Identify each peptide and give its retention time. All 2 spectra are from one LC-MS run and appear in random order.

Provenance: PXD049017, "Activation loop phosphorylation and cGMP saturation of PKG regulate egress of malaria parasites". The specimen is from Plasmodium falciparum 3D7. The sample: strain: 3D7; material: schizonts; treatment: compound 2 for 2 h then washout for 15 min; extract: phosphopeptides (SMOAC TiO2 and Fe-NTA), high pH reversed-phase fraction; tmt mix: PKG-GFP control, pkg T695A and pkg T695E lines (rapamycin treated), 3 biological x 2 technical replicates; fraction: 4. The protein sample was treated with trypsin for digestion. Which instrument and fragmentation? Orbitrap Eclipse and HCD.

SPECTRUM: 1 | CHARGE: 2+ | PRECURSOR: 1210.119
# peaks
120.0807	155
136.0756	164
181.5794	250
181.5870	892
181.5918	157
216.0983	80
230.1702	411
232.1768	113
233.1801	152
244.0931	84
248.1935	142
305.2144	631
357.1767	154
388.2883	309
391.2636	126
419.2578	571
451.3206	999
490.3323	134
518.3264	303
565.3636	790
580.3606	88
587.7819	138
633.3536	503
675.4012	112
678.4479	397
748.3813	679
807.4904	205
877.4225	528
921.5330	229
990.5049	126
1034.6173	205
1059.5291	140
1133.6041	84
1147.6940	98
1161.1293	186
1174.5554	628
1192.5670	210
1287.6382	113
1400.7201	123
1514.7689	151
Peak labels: 451.3206 is y1 +K[TMTpro], 565.3636 is y2 +N, 678.4479 is y3 +I, 807.4904 is y4 +E, 921.5330 is y5 +N, 1034.6173 is y6 +L, 1147.6940 is y7 +I, 419.2578 is b1 +[TMTpro]-N, 518.3264 is b2 +V, 633.3536 is b3 +D, 748.3813 is b4 +D, 877.4225 is b5 +E, 990.5049 is b6 +I, 1059.5291 is b7-H3PO4, 1174.5554 is b8-H3PO4, 1287.6382 is b9-H3PO4, 1400.7201 is b10-H3PO4, 1514.7689 is b11-H3PO4, 391.2636 is a1, 490.3323 is a2, 1161.1293 is parent-H3PO4^2, 216.0983 is NE-CO internal, 244.0931 is NE internal, 357.1767 is LNE internal, 305.2144 is tag ion
Candidates:
1. [TMTpro]-NVDDEIS[Phospho]DILNEINK[TMTpro] (0.99)
tR = 154.6 min

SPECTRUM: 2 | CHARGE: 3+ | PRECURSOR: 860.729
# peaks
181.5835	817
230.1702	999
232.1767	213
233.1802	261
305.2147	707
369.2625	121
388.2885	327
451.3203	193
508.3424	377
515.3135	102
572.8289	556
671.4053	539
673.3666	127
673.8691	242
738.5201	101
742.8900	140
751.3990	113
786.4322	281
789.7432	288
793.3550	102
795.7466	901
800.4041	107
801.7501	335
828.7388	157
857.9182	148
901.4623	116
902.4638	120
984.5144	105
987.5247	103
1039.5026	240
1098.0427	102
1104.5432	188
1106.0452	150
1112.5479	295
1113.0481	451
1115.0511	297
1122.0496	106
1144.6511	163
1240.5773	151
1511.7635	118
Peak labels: 508.3424 is y2 +K[TMTpro]G, 671.4053 is y3 +Y, 786.4322 is y4 +D, 901.4623 is y5 +D, 369.2625 is b1^2 +[TMTpro]-K[TMTpro], 515.3135 is b3^2 +YE, 1144.6511 is b4 +D, 572.8289 is b4^2, 673.3666 is b6^2 +SN, 305.2147 is tag ion, 902.4638 is y5 iso1
Candidates:
1. [TMTpro]-K[TMTpro]YEDSNS[Phospho]S[Phospho]DDYK[TMTpro]G (0.85)
2. [TMTpro]-K[TMTpro]YEDS[Phospho]NSS[Phospho]DDYK[TMTpro]G (0.05)
3. [TMTpro]-K[TMTpro]YEDS[Phospho]NS[Phospho]SDDYK[TMTpro]G (0.05)
Same sequence; the site is what is uncertain.
tR = 68.0 min